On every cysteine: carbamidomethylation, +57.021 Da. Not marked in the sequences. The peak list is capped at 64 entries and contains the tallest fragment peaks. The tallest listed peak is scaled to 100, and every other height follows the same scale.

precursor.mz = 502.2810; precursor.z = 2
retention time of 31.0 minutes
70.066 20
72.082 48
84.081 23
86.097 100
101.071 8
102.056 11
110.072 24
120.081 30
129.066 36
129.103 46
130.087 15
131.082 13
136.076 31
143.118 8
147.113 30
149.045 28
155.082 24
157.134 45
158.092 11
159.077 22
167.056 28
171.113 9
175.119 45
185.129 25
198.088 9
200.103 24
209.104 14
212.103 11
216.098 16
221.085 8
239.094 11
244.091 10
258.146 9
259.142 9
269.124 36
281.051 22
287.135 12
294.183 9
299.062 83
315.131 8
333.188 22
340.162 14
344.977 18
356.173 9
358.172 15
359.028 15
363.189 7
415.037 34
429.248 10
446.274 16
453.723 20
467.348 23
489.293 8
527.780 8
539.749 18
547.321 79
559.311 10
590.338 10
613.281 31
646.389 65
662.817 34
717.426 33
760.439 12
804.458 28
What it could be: {"AGASAVTISAR": "confident"}
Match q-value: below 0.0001 | Protein match: Ketoreductase domain-containing protein (Esi_0082_0084, D8LTE4) | Residues: 57-67 | Precursor neutral mass: 1002.547 Da | Stretches of unproven order: A1-G2, S9-A10
Ions assigned:
70.066 20 [unknown]
72.082 48 [immonium V]
84.081 23 [unknown]
86.097 100 [immonium L/I]
101.071 8 [a2]
102.056 11 [unknown]
110.072 24 [unknown]
120.081 30 [unknown]
129.066 36 [b2]
129.103 46 [unknown]
130.087 15 [unknown]
131.082 13 [unknown]
136.076 31 [unknown]
143.118 8 [unknown]
147.113 30 [unknown]
149.045 28 [unknown]
155.082 24 [unknown]
157.134 45 [unknown]
158.092 11 [y1-NH3]
159.077 22 [unknown]
167.056 28 [unknown]
171.113 9 [unknown]
175.119 45 [y1]
185.129 25 [unknown]
198.088 9 [int(GAS-H2O)]
200.103 24 [b3]
209.104 14 [unknown]
212.103 11 [unknown]
216.098 16 [int(GAS)]
221.085 8 [unknown]
239.094 11 [unknown]
244.091 10 [unknown]
258.146 9 [int(SAV)]
259.142 9 [a4]
269.124 36 [b4-H2O]
281.051 22 [unknown]
287.135 12 [b4]
294.183 9 [unknown]
299.062 83 [unknown]
315.131 8 [unknown]
333.188 22 [y3]
340.162 14 [b5-H2O]
344.977 18 [unknown]
356.173 9 [unknown]
358.172 15 [b5]
359.028 15 [unknown]
363.189 7 [unknown]
415.037 34 [unknown]
429.248 10 [y4-NH3]
446.274 16 [y4]
453.723 20 [unknown]
467.348 23 [unknown]
489.293 8 [unknown]
527.780 8 [unknown]
539.749 18 [unknown]
547.321 79 [y5]
559.311 10 [unknown]
590.338 10 [unknown]
613.281 31 [unknown]
646.389 65 [y6]
662.817 34 [unknown]
717.426 33 [y7]
760.439 12 [unknown]
804.458 28 [y8]

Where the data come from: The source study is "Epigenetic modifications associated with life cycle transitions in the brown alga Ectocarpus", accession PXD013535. The sample is from Ectocarpus siliculosus. Experimental condition: strain: Ec32; material: histones from isolated nuclei; extract: acid-extracted histones, SDS-PAGE gel band, protease digest. Digestion enzyme: trypsin. Instrument: Q Exactive HF-X; fragmentation: HCD.